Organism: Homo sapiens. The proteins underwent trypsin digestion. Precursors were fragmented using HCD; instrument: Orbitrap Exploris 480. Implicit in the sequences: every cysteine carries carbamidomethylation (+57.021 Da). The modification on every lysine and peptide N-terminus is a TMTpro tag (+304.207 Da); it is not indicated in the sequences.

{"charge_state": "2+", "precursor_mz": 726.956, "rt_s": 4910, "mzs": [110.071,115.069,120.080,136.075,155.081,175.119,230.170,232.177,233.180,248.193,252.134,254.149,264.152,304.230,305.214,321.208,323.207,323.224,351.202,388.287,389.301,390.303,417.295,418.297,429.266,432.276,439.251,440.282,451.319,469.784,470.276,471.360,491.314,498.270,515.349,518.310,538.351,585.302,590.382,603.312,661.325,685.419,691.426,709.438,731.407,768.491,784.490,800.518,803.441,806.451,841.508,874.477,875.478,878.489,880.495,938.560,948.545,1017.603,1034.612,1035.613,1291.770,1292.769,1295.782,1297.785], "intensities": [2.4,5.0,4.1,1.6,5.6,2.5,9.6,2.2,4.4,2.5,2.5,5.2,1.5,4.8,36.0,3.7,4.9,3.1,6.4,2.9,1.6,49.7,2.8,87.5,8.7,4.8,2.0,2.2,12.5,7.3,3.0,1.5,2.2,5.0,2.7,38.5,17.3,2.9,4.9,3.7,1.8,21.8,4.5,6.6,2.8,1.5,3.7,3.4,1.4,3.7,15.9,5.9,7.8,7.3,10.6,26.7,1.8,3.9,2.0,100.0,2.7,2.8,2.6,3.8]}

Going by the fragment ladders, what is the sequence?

The precursor sits at m/z 726.956 with charge 2+, so the neutral mass is 1451.897 Da.

From a start of water plus a proton (19.018), the y ions read from the C-terminal end:
y1 451.319: +432.301 = K(+304.21)
y2 538.351: +87.032 = S
y3 685.419: +147.068 = F
y4 784.490: +99.071 = V
y5 841.508: +57.018 = G
y6 938.560: +97.052 = P
y7 1035.613: +97.053 = P
Delta mass, final y ion to intact peptide (MH+): 417.29 = L/I with the terminal +304.21

b ions read from the N-terminal end; the starting point is a proton (1.007):
b1 418.297: +417.290 = L/I with the terminal +304.21
b2 515.349: +97.052 = P
b ion 768.491: +253.142 = possibly P + R (order not shown)
Last b -> MH+ - H2O (whole peptide): 666.40 = a gap that this step does not resolve

The sequence assigned to this spectrum is IPPGVFSK, and its computed mass is 1451.900 Da. Telling L from I takes more than these masses.

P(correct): 99%
Matched peaks: {"imm F": 120.08, "internal-PG": 155.08, "internal-PPG": 252.13, "internal-PGV": 254.15, "cleaved tag": 305.21, "internal-PPGV": 351.20, "a1": 390.30, "b1": 418.30, "y1": 451.32, "y6(2+)": 469.78, "internal-PPGVF": 498.27, "b2": 515.35, "y7(2+)": 518.31, "y2": 538.35, "internal-PPGVFS": 585.30, "y3": 685.42, "b5": 768.49, "y4": 784.49, "y5": 841.51, "y6": 938.56, "y7-18": 1017.60, "y7": 1035.61}